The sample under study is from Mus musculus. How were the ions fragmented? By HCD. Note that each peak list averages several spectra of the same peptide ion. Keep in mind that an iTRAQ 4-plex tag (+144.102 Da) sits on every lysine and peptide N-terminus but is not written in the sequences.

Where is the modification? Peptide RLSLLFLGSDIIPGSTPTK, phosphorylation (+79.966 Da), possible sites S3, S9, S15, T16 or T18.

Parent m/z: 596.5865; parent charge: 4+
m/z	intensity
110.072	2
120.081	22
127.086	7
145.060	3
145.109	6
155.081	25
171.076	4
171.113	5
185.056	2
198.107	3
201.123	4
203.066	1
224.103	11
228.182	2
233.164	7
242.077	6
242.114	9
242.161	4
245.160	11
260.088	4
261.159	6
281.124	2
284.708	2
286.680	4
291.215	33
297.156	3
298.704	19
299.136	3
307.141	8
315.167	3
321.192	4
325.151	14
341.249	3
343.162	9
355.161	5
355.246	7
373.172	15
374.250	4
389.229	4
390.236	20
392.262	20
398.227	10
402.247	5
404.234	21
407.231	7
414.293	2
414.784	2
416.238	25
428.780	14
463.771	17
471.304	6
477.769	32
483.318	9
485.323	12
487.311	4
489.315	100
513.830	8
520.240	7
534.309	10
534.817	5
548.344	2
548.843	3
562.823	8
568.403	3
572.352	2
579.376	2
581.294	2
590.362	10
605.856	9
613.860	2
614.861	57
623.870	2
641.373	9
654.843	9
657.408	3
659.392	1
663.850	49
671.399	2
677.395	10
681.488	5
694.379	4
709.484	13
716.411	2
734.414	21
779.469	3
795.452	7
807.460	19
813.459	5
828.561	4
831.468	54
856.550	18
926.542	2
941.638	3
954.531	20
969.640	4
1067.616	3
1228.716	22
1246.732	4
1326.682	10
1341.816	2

The site of modification is S3; the peptide is RLS[Phospho]LLFLGSDIIPGSTPTK. Take b(5)(2+) at 404.234, b(6)(2+) at 477.769 and b(6) at 954.531: this evidence fits S3 and not S9. There is a fit between b(6)(2+) at 477.769, b(10)(2+) at 663.850 and y(7) at 831.468 and S3, and none between b(6)(2+) at 477.769, b(10)(2+) at 663.850 and y(7) at 831.468 and S15. Agreement with b(6)(2+) at 477.769, b(10)(2+) at 663.850 and y(7) at 831.468 is found for S3 but not for T16.

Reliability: very high
Peak assignments:
| m/z | ion |
|---|---|
| 120.081 | immonium F |
| 127.086 | int PG-CO |
| 145.060 | int GS |
| 145.109 | whole tag |
| 155.081 | int PG |
| 171.113 | int LG |
| 185.056 | int SD-H2O |
| 203.066 | int SD |
| 224.103 | int PGS-H2O |
| 233.164 | int LF-CO |
| 242.077 | int GSD-H2O |
| 242.114 | int PGS |
| 242.161 | b(3)-H3PO4(2+) |
| 245.160 | y(3)(2+) |
| 260.088 | int GSD |
| 261.159 | int LF |
| 286.680 | y(4)-H2O(2+) |
| 291.215 | y(1) |
| 298.704 | b(4)-H3PO4(2+) |
| 343.162 | int PGST |
| 355.246 | b(5)-H3PO4(2+) |
| 373.172 | int LGSD |
| 374.250 | y(2)-H2O |
| 392.262 | y(2) |
| 404.234 | b(5)(2+) |
| 407.231 | y(7)-H2O(2+) |
| 414.293 | b(2) |
| 416.238 | y(7)(2+) |
| 428.780 | b(6)-H3PO4(2+) |
| 463.771 | y(8)-H2O(2+) |
| 471.304 | y(3)-H2O |
| 477.769 | b(6)(2+) |
| 483.318 | b(3)-H3PO4 |
| 485.323 | b(7)-H3PO4(2+) |
| 489.315 | y(3) |
| 513.830 | b(8)-H3PO4(2+) |
| 534.309 | b(7)(2+) |
| 534.817 | b(7)(2+) M+1 |
| 562.823 | b(8)(2+) |
| 572.352 | y(4)-H2O |
| 581.294 | b(3) |
| 590.362 | y(4) |
| 614.861 | b(10)-H3PO4(2+) |
| 654.843 | b(10)-H2O(2+) |
| 659.392 | y(5)-H2O |
| 663.850 | b(10)(2+) |
| 671.399 | b(11)-H3PO4(2+) |
| 677.395 | y(5) |
| 694.379 | b(4) |
| 709.484 | b(5)-H3PO4 |
| 716.411 | y(6)-H2O |
| 734.414 | y(6) |
| 779.469 | a(5) |
| 807.460 | b(5) |
| 813.459 | y(7)-H2O |
| 831.468 | y(7) |
| 856.550 | b(6)-H3PO4 |
| 926.542 | y(8)-H2O |
| 954.531 | b(6) |
| 969.640 | b(7)-H3PO4 |
| 1067.616 | b(7) |
| 1228.716 | b(10)-H3PO4 |
| 1326.682 | b(10) |
| 1341.816 | b(11)-H3PO4 |